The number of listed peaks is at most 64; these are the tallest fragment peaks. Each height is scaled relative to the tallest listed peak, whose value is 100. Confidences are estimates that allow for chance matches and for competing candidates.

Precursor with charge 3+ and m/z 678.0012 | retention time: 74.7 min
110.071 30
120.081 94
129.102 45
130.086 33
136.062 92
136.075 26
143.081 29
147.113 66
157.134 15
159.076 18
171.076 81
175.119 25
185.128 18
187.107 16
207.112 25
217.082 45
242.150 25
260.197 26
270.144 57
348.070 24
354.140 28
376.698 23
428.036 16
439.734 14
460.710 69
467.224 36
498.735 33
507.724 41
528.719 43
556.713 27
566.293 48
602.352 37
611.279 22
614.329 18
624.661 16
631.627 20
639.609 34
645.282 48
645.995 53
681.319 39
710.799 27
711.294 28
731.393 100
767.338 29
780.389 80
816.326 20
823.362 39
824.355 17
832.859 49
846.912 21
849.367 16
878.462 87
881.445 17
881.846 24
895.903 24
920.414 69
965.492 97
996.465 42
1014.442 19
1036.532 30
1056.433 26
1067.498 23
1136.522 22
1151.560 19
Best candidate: SEHIVN[Deamidated]VTDASFEQDVLK 0.99
Molecular formula: C88H138N22O33 | Theoretical neutral mass: 2030.9797 Da | Explained intensity: 46% | Backbone bonds with an ion: 14 of 17 | Protein: Thioredoxin (trxA, Q9X2T1) | Organism: Pseudomonas aeruginosa
Assignments: 110.071 [imm. H]; 120.081 [imm. F]; 129.102 [y1-H2O]; 130.086 [y1-NH3]; 147.113 [y1]; 159.076 [internal AS]; 217.082 [b2]; 260.197 [y2]; 354.140 [b3]; 439.734 [y7(2+)]; 467.224 [b4]; 498.735 [b9(2+)]; 566.293 [b5]; 602.352 [y5]; 681.319 [b6]; 731.393 [y6]; 780.389 [b7]; 878.462 [y7]; 965.492 [y8]; 996.465 [b9]; 1036.532 [y9]; 1067.498 [b10]; 1136.522 [b11-H2O]; 1151.560 [y10]

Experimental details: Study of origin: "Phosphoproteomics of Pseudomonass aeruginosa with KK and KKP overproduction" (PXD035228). The sample material stems from Pseudomonas aeruginosa PAO1. Experimental condition: strain: PAO1; genotype: overexpression of pfkA-pfkB-pfpC (KKP) from pHERD20T; treatment: L-arabinose induction; medium: LB with ampicillin. Enzyme: trypsin. The measurements used Q Exactive HF as the mass spectrometer and HCD for fragmentation.